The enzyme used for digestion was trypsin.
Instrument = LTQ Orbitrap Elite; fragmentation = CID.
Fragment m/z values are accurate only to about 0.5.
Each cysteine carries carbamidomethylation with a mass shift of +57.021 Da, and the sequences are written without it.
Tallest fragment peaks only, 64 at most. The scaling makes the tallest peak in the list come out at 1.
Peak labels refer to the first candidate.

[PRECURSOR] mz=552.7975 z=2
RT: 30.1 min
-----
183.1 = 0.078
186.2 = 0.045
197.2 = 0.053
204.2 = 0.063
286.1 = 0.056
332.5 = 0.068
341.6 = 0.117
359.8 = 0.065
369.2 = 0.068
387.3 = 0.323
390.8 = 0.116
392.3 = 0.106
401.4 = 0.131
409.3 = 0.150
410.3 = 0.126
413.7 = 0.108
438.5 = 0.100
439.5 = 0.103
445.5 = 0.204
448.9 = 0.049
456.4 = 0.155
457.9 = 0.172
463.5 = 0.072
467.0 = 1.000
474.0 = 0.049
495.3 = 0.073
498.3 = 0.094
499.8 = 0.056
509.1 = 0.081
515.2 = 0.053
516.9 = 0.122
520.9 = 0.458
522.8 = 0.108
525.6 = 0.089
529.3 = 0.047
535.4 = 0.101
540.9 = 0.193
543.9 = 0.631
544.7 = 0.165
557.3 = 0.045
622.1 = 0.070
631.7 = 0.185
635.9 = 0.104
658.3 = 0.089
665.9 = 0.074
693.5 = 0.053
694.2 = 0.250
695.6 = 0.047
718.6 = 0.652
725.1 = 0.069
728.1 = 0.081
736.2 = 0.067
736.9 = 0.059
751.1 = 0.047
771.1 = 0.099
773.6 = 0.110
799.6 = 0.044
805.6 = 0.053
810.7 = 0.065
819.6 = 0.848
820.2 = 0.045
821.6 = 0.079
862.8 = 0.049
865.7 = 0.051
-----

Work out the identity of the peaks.
- y2-H2O, 186.2
- y2, 204.2
- y3, 332.5
- b4-H2O, 369.2
- b4, 387.3
- y4, 445.5
- b5-H2O, 456.4
- y9++, 467.0
- parent-H2O++, 543.9
- y6, 631.7
- y7, 718.6
- b8, 773.6
- y8, 819.6

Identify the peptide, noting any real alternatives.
{"GDLTSADLKGK": "near certain, 99%"}

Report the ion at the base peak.
m/z 467.0 is due to y9++, that is, the last 9 residues (LTSADLKGK), charge 2+.

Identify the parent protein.
Phosphoglycerate kinase 1, chloroplastic (PGK1, Q9LD57), residues 83 to 93.

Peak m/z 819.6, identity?
m/z 819.6, ion y8, the last 8 residues (TSADLKGK), charge 1+.